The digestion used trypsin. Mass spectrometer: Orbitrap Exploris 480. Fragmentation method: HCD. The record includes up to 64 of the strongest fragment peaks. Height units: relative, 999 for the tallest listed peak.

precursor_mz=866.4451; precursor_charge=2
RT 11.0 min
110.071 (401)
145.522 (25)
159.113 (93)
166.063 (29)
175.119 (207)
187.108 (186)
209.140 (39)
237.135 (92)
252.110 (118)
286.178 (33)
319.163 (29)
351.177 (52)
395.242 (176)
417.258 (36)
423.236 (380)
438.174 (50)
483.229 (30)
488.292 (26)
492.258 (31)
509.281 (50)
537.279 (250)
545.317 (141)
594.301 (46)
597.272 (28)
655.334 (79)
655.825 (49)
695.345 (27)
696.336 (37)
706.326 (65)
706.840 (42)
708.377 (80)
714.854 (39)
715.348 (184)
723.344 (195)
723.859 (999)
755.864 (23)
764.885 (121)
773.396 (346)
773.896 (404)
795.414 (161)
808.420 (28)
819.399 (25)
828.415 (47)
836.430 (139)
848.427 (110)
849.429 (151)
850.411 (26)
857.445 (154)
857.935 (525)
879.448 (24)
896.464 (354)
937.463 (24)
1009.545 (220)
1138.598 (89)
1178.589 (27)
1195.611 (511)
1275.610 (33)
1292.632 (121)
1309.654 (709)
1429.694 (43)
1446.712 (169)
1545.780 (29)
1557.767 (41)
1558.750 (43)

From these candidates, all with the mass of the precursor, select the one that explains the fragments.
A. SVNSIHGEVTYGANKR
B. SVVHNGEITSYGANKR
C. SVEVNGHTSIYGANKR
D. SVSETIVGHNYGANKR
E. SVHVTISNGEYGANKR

Option B. b and y ions matched: 12 for A, 24 for B, 13 for C, 11 for D and 14 for E.

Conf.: firm, 99%
Peak assignments: y1 175.119; y3 417.258; y4 488.292; y5 545.317; y6 708.377; y7 795.414; y8 896.464; y9 1009.545; y10 1138.598; y11 1195.611; y12 1309.654; y12^2 655.334; y13 1446.712; y13^2 723.859; y14 1545.780; y14^2 773.396; b2 187.108; b3 286.178; b4 423.236; b5 537.279; b6 594.301; b7 723.344; b8 836.430; b15 1557.767; y11-NH3 1178.589; y12-NH3 1292.632; y13-H2O^2 714.854; y14-NH3^2 764.885; b8-NH3 819.399; a2 159.113; a4 395.242; a5 509.281; a7 695.345; precursor-H2O^2 857.445; precursor-NH3^2 857.935; int VH-CO 209.140; int VH 237.135; int HN 252.110; int VHN 351.177; int HNGE 438.174; Imm-H 110.071; y14^2 iso1 773.896